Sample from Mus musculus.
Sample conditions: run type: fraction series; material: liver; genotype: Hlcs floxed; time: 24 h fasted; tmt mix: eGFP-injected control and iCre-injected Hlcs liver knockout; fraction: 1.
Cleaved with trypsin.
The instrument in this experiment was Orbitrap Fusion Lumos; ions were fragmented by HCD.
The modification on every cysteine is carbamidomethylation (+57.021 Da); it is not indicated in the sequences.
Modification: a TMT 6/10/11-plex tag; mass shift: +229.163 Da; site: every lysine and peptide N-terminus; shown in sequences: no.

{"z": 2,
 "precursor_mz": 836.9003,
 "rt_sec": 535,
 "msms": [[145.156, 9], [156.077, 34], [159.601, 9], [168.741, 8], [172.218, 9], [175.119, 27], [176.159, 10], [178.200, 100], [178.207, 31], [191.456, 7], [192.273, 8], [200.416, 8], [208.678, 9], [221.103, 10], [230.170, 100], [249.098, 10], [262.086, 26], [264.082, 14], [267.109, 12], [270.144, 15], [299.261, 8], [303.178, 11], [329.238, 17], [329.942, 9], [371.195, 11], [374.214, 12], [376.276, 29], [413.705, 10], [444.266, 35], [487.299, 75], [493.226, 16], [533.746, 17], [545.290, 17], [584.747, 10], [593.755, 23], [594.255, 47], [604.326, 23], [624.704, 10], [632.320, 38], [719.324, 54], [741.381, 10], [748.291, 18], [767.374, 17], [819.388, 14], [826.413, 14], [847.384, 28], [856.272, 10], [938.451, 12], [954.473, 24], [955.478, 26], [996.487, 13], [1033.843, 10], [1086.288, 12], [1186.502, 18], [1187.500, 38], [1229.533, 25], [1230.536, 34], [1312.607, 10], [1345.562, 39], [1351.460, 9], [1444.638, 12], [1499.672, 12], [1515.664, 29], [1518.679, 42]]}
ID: VDCDQHSDIAQR
Conf.: 0.99
Modifications: only the fixed ones
Chemical formula: C64[13C]4H110N21[15N]O25S
Share of listed intensity explained: 39%
Source protein: Endoplasmic reticulum resident protein 44 (Erp44, Q9D1Q6)
Residues: 90-101
Protein's organism: Mus musculus
Measured neutral mass: 1671.786 Da
Order not shown by the fragments: C3-D4, H6-D8
Peak annotations:
- 230.17: intact tag
- 487.30: y4
- 719.32: b4
- 444.27: b2
- 1230.54: y10 isotope
- 847.38: b5
- 175.12: y1
- 955.48: y8 isotope
- 1229.53: y10
- 954.47: y8
- 593.76: b8++
- 1186.50: b8
- 329.24: b1
- 819.39: a5
- 826.41: y7
- 374.21: y3
- 303.18: y2
- 584.75: b8-H2O++